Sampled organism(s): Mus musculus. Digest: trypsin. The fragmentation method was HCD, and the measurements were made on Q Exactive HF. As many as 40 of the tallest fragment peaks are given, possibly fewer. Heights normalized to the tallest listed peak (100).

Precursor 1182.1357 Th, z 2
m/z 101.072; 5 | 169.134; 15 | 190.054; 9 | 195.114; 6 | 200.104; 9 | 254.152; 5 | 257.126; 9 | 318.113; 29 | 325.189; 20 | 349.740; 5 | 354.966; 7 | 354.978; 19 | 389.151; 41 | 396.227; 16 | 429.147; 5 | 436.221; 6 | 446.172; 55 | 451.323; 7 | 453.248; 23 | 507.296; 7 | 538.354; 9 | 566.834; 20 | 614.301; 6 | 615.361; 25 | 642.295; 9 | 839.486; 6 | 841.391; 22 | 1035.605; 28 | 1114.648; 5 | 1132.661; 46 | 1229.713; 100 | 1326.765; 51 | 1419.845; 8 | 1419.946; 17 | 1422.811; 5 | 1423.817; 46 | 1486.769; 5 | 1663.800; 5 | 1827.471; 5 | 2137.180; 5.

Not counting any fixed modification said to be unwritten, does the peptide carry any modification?
Yes. What should be reported: acetylation on the N-terminus, oxidation on M1 and a TMTpro tag on K20.

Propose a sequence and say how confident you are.
[+42.0106]-M[+15.9949]QAGPVQAVPPPPPVATESK[+304.2071] 90%

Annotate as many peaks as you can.
m/z 1229.71: y9
m/z 446.17: b4
m/z 1326.77: y10
m/z 1132.66: y8
m/z 1423.82: y11
m/z 389.15: b3
m/z 318.11: b2
m/z 1035.61: y7
m/z 841.39: b8
m/z 325.19: internal PVQ
m/z 396.23: internal PVQA
m/z 538.35: y2
m/z 642.30: b6
m/z 257.13: internal QAG
m/z 190.05: b1
m/z 200.10: internal QA
m/z 451.32: y1
m/z 839.49: y5
m/z 195.11: internal PP
m/z 614.30: a6
m/z 101.07: imm Q
m/z 429.15: b4-NH3
m/z 254.15: internal GPV
m/z 1114.65: y8-H2O

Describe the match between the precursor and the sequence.
The theoretical m/z is 1182.1336, which gives an error of +1.7 ppm.

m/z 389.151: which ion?
The ion b3 accounts for m/z 389.151: the first 3 residues (MQA), charge 1+.

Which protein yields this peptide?
Splicing factor 3A subunit 1 (Sf3a1, Q8K4Z5), residues 1 to 20; number of other genes with the same peptide: 1.